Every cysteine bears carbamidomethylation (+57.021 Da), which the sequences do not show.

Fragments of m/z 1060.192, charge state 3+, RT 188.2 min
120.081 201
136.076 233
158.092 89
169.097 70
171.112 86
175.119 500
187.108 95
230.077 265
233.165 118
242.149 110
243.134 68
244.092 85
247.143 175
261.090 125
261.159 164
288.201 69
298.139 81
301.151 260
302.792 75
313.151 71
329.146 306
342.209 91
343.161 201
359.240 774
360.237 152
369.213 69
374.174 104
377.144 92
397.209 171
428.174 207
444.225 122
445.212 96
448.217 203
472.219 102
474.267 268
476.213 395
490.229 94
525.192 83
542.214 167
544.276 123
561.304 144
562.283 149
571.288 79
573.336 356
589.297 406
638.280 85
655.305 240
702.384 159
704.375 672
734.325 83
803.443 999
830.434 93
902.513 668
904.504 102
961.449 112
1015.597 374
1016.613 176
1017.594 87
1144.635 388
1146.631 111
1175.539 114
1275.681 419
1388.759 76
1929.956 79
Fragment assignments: y1 +R = 175.119; y2 +L = 288.201; y3 +A = 359.240; y4 +D = 474.267; y5 +V = 573.336; y6 +M = 704.375; y7 +V = 803.443; y8 +V = 902.513; y9 +L = 1015.597; y10 +E = 1144.635; y11 +M = 1275.681; y12 +L = 1388.759; y17 = 1929.956; b3 +GGD = 230.077; b4 +V = 329.146; b5 +F = 476.213; b6 +I = 589.297; b7 +I = 702.384; b8 +Q = 830.434; y1-NH3 = 158.092; y3-NH3 = 342.209; b6-H2O = 571.288; a4 = 301.151; a5 = 448.217; a6 = 561.304; internal AP = 169.097; internal FI-CO = 233.165; internal IQ = 242.149; internal EL = 243.134; internal VF = 247.143; internal ME = 261.090; internal FI = 261.159; internal PTN = 313.151; internal DNL = 343.161; internal LME = 374.174; internal PTND = 428.174; internal VMVD = 445.212; internal PTNDNL = 655.305; imm F = 120.081
Putative peptide: GGDVFIIQSTCAPTNDNLMELVVMVDALR (0.99)
Elemental formula: C136H224N36O45S3
Intensity explained: 78%
Bonds covered: 19 of 28
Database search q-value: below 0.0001
Protein match: Ribose-phosphate pyrophosphokinase (prsA, B4EVR3)
Position in protein: 50-78
Observed mass: 3177.554 Da

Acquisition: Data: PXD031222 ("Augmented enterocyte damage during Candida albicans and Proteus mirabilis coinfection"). Species in the dataset: Candida albicans and Proteus mirabilis HI4320. Conditions of this sample: strain: HI4320; medium: KBM cell culture medium; treatment: none (unconditioned medium); time: 5 h. The proteins had been digested by trypsin. The data come from Q Exactive HF.